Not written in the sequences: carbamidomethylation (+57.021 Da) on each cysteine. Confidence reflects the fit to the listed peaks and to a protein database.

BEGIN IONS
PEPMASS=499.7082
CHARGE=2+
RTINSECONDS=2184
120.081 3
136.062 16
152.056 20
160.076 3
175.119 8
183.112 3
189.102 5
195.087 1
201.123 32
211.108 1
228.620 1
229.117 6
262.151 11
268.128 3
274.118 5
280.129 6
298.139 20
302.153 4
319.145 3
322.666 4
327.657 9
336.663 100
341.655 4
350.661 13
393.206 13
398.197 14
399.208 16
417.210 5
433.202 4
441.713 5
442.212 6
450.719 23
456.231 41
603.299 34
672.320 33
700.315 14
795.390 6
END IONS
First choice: DLS(ph)FGHSR
Confidence in the match: 0.99
Formula: C39H60N13O16P
Monoisotopic mass: 997.4019 Da
Precursor mass error: -0.0 ppm
Cleavages seen: 6 of 7
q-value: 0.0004
Protein match: Plakophilin-1 (PKP1, Q13835)
Protein positions: 223-230
Species: Homo sapiens
Measured neutral mass: 997.402 Da
Order taken from the database: D1-L2
Peak assignments: 120.08 (Imm-F), 175.12 (y1+), 195.09 (int(GH)), 201.12 (a2+), 211.11 (b2-H2O+), 228.62 (y4++), 229.12 (b2+), 262.15 (y2+), 298.14 (b3-H3PO4+), 302.15 (y5++), 336.66 (y6-H3PO4++), 393.21 (y7-H3PO4++), 399.21 (y3+), 450.72 (parent-H3PO4++), 456.23 (y4+), 603.30 (y5+), 672.32 (y6-H3PO4+)

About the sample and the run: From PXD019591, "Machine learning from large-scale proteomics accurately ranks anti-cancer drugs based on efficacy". The sample material stems from Homo sapiens. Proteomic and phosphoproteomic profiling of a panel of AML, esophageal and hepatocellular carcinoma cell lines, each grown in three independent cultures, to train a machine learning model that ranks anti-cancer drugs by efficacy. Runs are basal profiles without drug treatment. The sample: material: cancer cell line. The proteins underwent trypsin digestion. The peptides were measured on Q Exactive Plus.